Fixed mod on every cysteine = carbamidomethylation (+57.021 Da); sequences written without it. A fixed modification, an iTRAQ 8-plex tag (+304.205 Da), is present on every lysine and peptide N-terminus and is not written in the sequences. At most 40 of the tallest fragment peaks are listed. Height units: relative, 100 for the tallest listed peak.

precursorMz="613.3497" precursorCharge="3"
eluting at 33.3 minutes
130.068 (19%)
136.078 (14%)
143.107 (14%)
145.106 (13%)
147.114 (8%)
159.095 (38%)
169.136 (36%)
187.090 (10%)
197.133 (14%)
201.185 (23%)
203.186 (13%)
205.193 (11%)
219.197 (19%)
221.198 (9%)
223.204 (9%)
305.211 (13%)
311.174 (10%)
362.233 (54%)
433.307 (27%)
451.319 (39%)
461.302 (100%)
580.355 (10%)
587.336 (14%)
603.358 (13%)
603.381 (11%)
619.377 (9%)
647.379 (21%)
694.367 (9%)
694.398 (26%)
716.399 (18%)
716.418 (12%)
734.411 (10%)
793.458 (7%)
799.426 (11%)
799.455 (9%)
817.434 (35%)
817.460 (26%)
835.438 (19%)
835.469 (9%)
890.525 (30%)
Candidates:
  GVWSTLPVNEK (90%)
Elemental formula: C70[13C]14H136N20[15N]2O23; Calculated mass: 1837.0559 Da; Intensity explained: 57%; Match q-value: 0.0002; From protein: YTH domain-containing family protein (YTHDC1, A0ABI7XCX5); Species: Felis catus; Observed mass: 1837.027 Da; Order not fixed by the main ion series: none
Ions assigned:
  451.319 y1 +K
  580.355 y2 +E
  694.398 y3 +N
  793.458 y4 +V
  890.525 y5 +P
  362.233 b1 +G
  461.302 b2 +V
  647.379 b3 +W
  734.411 b4 +S
  835.469 b5 +T
  587.336 y8-H2O(2+)
  716.399 b4-H2O
  817.460 b5-H2O
  433.307 a2
  619.377 a3
  159.095 Imm-W
  305.211 cleaved tag

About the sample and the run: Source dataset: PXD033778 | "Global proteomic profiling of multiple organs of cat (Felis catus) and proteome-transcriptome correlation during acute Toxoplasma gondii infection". Organism(s): Felis catus. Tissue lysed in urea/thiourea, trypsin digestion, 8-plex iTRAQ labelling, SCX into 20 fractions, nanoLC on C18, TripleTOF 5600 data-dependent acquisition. The sample: time: 7 days post-infection. The peptides result from digestion with trypsin. MS/MS acquired on TripleTOF 5600.